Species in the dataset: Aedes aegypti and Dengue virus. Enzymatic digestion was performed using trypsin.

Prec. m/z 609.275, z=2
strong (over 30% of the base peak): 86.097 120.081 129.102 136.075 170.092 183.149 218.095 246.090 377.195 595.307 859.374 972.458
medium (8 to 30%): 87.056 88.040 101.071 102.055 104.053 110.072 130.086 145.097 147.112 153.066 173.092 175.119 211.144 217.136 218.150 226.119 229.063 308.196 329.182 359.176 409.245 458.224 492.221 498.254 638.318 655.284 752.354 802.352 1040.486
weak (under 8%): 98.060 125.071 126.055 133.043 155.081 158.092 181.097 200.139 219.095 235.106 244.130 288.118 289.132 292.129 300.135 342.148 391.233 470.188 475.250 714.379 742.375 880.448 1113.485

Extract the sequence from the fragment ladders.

The precursor m/z of 609.275 at charge 2+ translates to a neutral mass of 1216.535 Da.

y series, C-terminal end first, starting from the mass of water plus a proton (19.018):
y1 175.119: +156.101 = R
y3 377.195: +202.076 = maybe A + M, or D + S, or T + T; order not shown
y4 492.221: +115.026 = D
y5 655.284: +163.063 = Y
y6 802.352: +147.068 = F
y7 859.374: +57.022 = G
y8 972.458: +113.084 = L/I
What is left from the last y ion to MH+: 245.08 = maybe M + N; order not shown

b-ion series, N-terminus onward, starting at 1.007 (a proton):
b2 246.090: +245.083 = maybe M + N; order not shown
b3 359.176: +113.086 = L/I

These singly charged ions give only part of the sequence: <245.083>LGFYD<202.076>R. Any L could be I.

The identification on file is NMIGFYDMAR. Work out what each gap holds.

NM weighs 245.083, for the gap of 245.083.
MA weighs 202.078, for the gap of 202.076.
The peptide's calculated mass is 1216.537 Da.

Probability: 0.99
Ions assigned: imm F 120.081, y7 859.374, a2 218.095, imm L/I 86.097, y8 972.458, b2 246.090, imm Y 136.075, y3 377.195, y1 175.119, y5 655.284, imm M 104.053, imm D 88.040, y6 802.352, b3 359.176, y4 492.221, a1 87.056, b2-NH3 229.063, y1-NH3 158.092, b3-NH3 342.148